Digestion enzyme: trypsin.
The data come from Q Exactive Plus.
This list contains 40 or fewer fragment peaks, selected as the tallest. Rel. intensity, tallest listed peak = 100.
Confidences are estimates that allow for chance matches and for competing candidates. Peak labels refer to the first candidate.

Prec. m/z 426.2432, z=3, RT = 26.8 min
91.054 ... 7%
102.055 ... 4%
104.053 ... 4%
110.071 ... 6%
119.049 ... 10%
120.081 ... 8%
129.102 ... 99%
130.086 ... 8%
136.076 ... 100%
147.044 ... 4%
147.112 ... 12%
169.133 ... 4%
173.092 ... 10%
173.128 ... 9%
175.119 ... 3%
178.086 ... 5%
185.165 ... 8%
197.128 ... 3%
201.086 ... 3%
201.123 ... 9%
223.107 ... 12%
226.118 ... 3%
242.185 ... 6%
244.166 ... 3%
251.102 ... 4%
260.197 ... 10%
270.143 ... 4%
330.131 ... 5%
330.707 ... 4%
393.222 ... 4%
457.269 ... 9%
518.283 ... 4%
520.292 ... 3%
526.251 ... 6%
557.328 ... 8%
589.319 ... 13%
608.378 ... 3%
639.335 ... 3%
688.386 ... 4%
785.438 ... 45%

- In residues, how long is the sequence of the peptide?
  11 residues.

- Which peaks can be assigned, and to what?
  - imm. Y, 136.076
- y1-H2O, 129.102
- y7, 785.438
- y5, 589.319
- y1, 147.112
- a2, 223.107
- int. AE-CO, 173.092
- y2, 260.197
- int. SL-CO, 173.128
- int. SL, 201.123
- y8++, 457.269
- y10++, 557.328
- y1-NH3, 130.086
- y2-H2O, 242.185
- int. PVAEE, 526.251
- int. AEE, 330.131
- y4, 518.283
- int. PV-CO, 169.133
- imm. E, 102.055
- y6, 688.386
- b2, 251.102
- y7++, 393.222
- int. AE, 201.086
- int. PV, 197.128
- int. PVAEEL, 639.335

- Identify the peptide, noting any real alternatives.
  1. YSLKPVAEELK - 99%